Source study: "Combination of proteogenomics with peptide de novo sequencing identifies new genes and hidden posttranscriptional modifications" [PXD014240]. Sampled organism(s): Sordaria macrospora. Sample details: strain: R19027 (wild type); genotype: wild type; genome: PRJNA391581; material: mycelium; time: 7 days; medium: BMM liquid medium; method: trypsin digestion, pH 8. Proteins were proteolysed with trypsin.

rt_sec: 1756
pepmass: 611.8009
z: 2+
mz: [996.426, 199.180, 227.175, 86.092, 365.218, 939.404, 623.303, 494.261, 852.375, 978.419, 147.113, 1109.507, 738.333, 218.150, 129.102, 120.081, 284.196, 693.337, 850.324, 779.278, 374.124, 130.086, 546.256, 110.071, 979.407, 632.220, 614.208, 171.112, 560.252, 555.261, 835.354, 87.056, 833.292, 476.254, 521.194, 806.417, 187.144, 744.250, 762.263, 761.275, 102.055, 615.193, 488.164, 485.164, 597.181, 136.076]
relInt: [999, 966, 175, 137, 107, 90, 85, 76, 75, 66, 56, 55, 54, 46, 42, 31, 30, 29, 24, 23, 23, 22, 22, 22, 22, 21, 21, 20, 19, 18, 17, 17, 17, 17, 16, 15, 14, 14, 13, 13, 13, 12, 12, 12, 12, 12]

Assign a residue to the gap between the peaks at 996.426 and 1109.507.
The gap equals 113.081 and corresponds to leucine or isoleucine (L/I), which has a residue mass of 113.084.

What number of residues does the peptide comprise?
Its length is 11 residues.

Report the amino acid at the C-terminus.
Lysine (K).

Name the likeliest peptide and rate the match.
LIGSNDEEFAK - 99%

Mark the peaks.
87.056 [imm. N] | 102.055 [imm. E] | 120.081 [imm. F] | 129.102 [y1-18] | 130.086 [y1-17] | 147.113 [y1] | 171.112 [int(IG)] | 199.180 [a2] | 218.150 [y2] | 227.175 [b2] | 284.196 [b3] | 365.218 [y3] | 476.254 [y4-18] | 488.164 [int(NDEE)] | 494.261 [y4] | 546.256 [y10-18^2] | 555.261 [y10^2] | 623.303 [y5] | 738.333 [y6] | 852.375 [y7] | 939.404 [y8] | 978.419 [y9-18] | 979.407 [y9-17] | 996.426 [y9] | 1109.507 [y10]